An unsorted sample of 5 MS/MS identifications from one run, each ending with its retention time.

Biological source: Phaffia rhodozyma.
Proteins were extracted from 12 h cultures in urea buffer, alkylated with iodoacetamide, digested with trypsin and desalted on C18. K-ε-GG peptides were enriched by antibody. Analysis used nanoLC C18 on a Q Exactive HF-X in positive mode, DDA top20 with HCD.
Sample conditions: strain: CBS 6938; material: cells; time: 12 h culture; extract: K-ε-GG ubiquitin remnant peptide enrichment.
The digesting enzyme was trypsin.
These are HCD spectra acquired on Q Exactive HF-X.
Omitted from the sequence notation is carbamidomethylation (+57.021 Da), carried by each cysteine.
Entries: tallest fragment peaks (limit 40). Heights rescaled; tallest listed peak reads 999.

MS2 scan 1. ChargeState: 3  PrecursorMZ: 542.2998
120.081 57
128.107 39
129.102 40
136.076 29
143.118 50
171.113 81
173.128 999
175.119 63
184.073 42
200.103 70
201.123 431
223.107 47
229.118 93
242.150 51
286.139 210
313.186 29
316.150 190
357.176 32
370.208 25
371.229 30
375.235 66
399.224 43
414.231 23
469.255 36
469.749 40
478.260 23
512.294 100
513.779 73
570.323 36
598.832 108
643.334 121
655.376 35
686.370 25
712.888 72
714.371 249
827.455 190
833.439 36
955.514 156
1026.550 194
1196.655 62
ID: TVDIGLAQLAMHSIR (prob. 99%)
Assignments:
120.081 57 unassigned
128.107 39 unassigned
129.102 40 unassigned
136.076 29 unassigned
143.118 50 internal IG-CO
171.113 81 internal IG
173.128 999 a2
175.119 63 y1
184.073 42 unassigned
200.103 70 internal AQ
201.123 431 b2
223.107 47 unassigned
229.118 93 internal DI
242.150 51 internal QL
286.139 210 internal DIG
313.186 29 internal LAQ
316.150 190 b3
357.176 32 unassigned
370.208 25 internal GLAQ
371.229 30 unassigned
375.235 66 y3
399.224 43 internal DIGL
414.231 23 y7++
469.255 36 y8-H2O++
469.749 40 y8-NH3++
478.260 23 y8++
512.294 100 y4
513.779 73 y9++
570.323 36 y10++
598.832 108 y11++
643.334 121 y5
655.376 35 y12++
686.370 25 unassigned
712.888 72 y13++
714.371 249 y6
827.455 190 y7
833.439 36 unassigned
955.514 156 y8
1026.550 194 y9
1196.655 62 y11
Eluted at 85.8 min

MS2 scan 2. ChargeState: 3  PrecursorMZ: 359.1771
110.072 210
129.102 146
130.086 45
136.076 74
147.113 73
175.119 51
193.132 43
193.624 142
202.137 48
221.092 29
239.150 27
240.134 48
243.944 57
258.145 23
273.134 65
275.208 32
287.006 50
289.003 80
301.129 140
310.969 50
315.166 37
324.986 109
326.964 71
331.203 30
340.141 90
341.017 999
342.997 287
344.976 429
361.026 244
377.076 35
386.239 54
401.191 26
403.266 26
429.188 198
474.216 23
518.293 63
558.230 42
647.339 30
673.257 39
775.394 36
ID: HYGAEDQKK (prob. 99%)
Assignments:
110.072 210 imm H
129.102 146 y1-H2O
130.086 45 y1-NH3
136.076 74 imm Y
147.113 73 y1
175.119 51 unassigned
193.132 43 unassigned
193.624 142 y3-NH3++
202.137 48 y3++
221.092 29 unassigned
239.150 27 unassigned
240.134 48 unassigned
243.944 57 unassigned
258.145 23 unassigned
273.134 65 a2
275.208 32 y2
287.006 50 unassigned
289.003 80 unassigned
301.129 140 b2
310.969 50 unassigned
315.166 37 y5-H2O++
324.986 109 unassigned
326.964 71 unassigned
331.203 30 unassigned
340.141 90 b3-H2O
341.017 999 unassigned
342.997 287 unassigned
344.976 429 unassigned
361.026 244 unassigned
377.076 35 unassigned
386.239 54 y3-NH3
401.191 26 a4
403.266 26 y3
429.188 198 b4
474.216 23 unassigned
518.293 63 y4
558.230 42 b5
647.339 30 y5
673.257 39 b6
775.394 36 y7
Eluted at 5.5 min

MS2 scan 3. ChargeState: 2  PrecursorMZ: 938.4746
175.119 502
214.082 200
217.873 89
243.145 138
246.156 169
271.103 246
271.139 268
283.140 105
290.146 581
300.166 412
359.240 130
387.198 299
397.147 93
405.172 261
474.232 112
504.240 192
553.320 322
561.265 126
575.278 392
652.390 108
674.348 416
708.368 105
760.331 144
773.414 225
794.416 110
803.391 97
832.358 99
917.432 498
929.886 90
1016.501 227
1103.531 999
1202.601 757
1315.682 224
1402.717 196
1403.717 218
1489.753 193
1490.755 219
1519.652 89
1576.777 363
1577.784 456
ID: GK(+114.04)SSSIVSVNEVAVDDR (prob. 99%)
Assignments:
175.119 502 y1
214.082 200 unassigned
217.873 89 unassigned
243.145 138 unassigned
246.156 169 unassigned
271.103 246 unassigned
271.139 268 unassigned
283.140 105 b2-NH3
290.146 581 y2
300.166 412 b2
359.240 130 unassigned
387.198 299 b3
397.147 93 unassigned
405.172 261 y3
474.232 112 b4
504.240 192 y4
553.320 322 unassigned
561.265 126 b5
575.278 392 y5
652.390 108 unassigned
674.348 416 b6
708.368 105 unassigned
760.331 144 unassigned
773.414 225 b7
794.416 110 unassigned
803.391 97 y7
832.358 99 unassigned
917.432 498 y8
929.886 90 unassigned
1016.501 227 y9
1103.531 999 y10
1202.601 757 b11
1315.682 224 y12
1402.717 196 y13
1403.717 218 y13 isotope
1489.753 193 y14
1490.755 219 y14 isotope
1519.652 89 unassigned
1576.777 363 y15
1577.784 456 y15 isotope
Eluted at 51.7 min

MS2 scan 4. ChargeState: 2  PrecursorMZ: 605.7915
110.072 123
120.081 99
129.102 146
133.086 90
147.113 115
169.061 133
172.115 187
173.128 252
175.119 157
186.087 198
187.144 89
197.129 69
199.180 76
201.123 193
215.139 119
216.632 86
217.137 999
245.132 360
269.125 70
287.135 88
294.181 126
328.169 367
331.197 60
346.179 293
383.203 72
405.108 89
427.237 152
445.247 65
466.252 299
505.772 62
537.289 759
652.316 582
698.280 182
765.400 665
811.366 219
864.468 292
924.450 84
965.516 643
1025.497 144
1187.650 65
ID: GQTLLCEDFK (prob. 99%)
Assignments:
110.072 123 unassigned
120.081 99 imm F
129.102 146 y1-H2O
133.086 90 unassigned
147.113 115 y1
169.061 133 b2-NH3
172.115 187 unassigned
173.128 252 unassigned
175.119 157 unassigned
186.087 198 b2
187.144 89 unassigned
197.129 69 unassigned
199.180 76 unassigned
201.123 193 unassigned
215.139 119 unassigned
216.632 86 unassigned
217.137 999 unassigned
245.132 360 unassigned
269.125 70 b3-H2O
287.135 88 b3
294.181 126 y2
328.169 367 unassigned
331.197 60 unassigned
346.179 293 unassigned
383.203 72 unassigned
405.108 89 unassigned
427.237 152 unassigned
445.247 65 unassigned
466.252 299 unassigned
505.772 62 unassigned
537.289 759 unassigned
652.316 582 unassigned
698.280 182 y5
765.400 665 unassigned
811.366 219 y6
864.468 292 unassigned
924.450 84 y7
965.516 643 unassigned
1025.497 144 y8
1187.650 65 unassigned
Eluted at 62.8 min

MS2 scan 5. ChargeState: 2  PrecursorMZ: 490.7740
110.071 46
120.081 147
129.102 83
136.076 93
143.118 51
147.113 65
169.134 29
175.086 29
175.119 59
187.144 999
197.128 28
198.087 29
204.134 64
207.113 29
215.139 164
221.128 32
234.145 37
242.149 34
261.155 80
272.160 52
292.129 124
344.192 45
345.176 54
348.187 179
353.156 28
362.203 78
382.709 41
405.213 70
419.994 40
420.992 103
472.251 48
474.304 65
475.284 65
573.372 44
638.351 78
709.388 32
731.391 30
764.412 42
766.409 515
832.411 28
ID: TLGAYLQSK (prob. 99%)
Assignments:
110.071 46 unassigned
120.081 147 unassigned
129.102 83 y1-H2O
136.076 93 imm Y
143.118 51 unassigned
147.113 65 y1
169.134 29 unassigned
175.086 29 unassigned
175.119 59 unassigned
187.144 999 a2
197.128 28 b2-H2O
198.087 29 unassigned
204.134 64 unassigned
207.113 29 unassigned
215.139 164 b2
221.128 32 unassigned
234.145 37 y2
242.149 34 internal LQ
261.155 80 unassigned
272.160 52 b3
292.129 124 internal GAY
344.192 45 y3-H2O
345.176 54 y3-NH3
348.187 179 unassigned
353.156 28 unassigned
362.203 78 y3
382.709 41 unassigned
405.213 70 internal YLQ
419.994 40 unassigned
420.992 103 unassigned
472.251 48 unassigned
474.304 65 unassigned
475.284 65 y4
573.372 44 unassigned
638.351 78 y5
709.388 32 y6
731.391 30 unassigned
764.412 42 unassigned
766.409 515 y7
832.411 28 unassigned
Eluted at 45.7 min